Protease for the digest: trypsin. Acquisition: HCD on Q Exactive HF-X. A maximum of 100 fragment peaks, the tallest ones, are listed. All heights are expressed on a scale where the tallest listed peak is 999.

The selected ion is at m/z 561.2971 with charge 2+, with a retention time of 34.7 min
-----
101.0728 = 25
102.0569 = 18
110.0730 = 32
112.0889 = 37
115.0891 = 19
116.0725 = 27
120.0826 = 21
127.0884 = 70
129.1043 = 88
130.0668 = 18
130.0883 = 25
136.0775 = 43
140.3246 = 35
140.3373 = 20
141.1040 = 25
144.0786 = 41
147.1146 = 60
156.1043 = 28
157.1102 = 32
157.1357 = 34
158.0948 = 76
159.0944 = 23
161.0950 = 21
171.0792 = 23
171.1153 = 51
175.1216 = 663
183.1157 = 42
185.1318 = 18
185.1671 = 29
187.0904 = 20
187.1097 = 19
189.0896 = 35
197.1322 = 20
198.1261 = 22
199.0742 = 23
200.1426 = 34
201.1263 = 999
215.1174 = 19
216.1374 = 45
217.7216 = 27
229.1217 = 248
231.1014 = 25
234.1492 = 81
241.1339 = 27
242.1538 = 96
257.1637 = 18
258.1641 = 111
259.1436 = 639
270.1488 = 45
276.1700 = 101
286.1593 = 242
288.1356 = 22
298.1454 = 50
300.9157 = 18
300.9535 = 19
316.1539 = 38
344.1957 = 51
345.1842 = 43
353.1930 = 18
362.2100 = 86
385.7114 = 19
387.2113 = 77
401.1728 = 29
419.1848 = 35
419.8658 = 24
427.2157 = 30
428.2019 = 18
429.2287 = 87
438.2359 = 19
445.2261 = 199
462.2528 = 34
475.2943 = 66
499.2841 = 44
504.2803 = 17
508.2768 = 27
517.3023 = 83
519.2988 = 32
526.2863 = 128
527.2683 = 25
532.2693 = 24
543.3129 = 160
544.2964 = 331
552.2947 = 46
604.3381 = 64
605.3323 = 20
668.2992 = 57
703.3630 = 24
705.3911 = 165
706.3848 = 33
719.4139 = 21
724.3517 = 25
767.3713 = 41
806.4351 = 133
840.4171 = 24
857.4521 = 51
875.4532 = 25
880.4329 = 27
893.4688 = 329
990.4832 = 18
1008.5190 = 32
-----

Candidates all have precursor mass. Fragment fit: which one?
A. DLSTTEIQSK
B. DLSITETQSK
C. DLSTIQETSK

DLSTTEIQSK, labeled A. In terms of matched b and y ions, the counts are 11 for A, 8 for B and 8 for C.

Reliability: 0.99
Matched peaks: imm(Q) 101.0728 | imm(E) 102.0569 | y1-H2O 129.1043 | y1-NH3 130.0883 | y1 147.1146 | a2 201.1263 | y2-H2O 216.1374 | b2 229.1217 | y2 234.1492 | b3-H2O 298.1454 | b3 316.1539 | y3-H2O 344.1957 | y3-NH3 345.1842 | y6^2+ 353.1930 | y3 362.2100 | int STTE 419.1848 | y8-H2O^2+ 438.2359 | y4 475.2943 | parent-H2O^2+ 552.2947 | y5 604.3381 | y6 705.3911 | y7 806.4351 | y8-H2O 875.4532 | y8 893.4688
Probable second peptide in the scan: IGALVSM[Oxidation]ETGK, 2+, precursor 561.31. Ions: b2 171.1153 | b3 242.1538 | y6 668.2992 | y7 767.3713 | y10 1008.5190